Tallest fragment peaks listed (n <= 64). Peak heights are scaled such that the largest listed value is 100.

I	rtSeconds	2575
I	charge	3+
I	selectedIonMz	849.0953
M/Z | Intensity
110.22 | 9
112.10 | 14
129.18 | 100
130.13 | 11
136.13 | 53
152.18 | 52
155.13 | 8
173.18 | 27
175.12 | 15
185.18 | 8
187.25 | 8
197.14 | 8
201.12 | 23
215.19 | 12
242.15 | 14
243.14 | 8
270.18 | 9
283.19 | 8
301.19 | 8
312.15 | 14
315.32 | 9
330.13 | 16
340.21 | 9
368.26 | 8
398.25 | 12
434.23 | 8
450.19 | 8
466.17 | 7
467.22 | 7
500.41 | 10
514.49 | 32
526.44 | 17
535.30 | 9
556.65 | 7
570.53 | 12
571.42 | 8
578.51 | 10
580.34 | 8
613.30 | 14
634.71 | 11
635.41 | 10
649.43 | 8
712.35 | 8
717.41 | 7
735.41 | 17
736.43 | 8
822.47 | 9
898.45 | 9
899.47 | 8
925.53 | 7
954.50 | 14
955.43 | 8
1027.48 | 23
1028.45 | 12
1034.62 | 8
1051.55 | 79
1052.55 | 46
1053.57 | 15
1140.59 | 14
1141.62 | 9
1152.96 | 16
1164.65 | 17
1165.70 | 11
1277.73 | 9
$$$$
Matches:
1. LKPGQDSIHYEILPGGQVFMC(+57.02)R - strong, 90%
Chemical formula: C113H177N31O32S2; Calculated monoisotopic mass: 2544.2617 Da; Share of listed intensity explained: 37%; Bonds covered: 11 of 21; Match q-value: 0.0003; From protein: Antitoxin PrlF (prlF, P15373); Position in protein: 35-56; Species: Escherichia coli; Precursor neutral mass: 2544.264 Da
Labelled peaks: 110.22: imm(H), 136.13: imm(Y), 175.12: y1, 242.15: b2, 466.17: y3, 526.44: y9++, 570.53: b10++, 613.30: y4, 712.35: y5, 717.41: y18+++, 822.47: y6-H2O or b8-NH3, 954.50: y8, 955.43: y8 iso1, 1034.62: y9-NH3, 1051.55: y9, 1052.55: y9 iso1, 1152.96: y20++, 1164.65: y10, 1165.70: y10 iso1, 1277.73: y11

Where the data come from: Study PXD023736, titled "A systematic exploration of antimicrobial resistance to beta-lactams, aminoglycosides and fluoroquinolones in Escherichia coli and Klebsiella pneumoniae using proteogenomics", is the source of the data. The sample is from Escherichia coli. The sample: material: cell pellet; medium: Mueller-Hinton II broth; time: overnight culture. Peptides were generated by digestion with trypsin. The spectra come from Orbitrap Fusion Lumos, and fragmentation was by HCD. The fragment scans are low resolution (about ±0.5 m/z).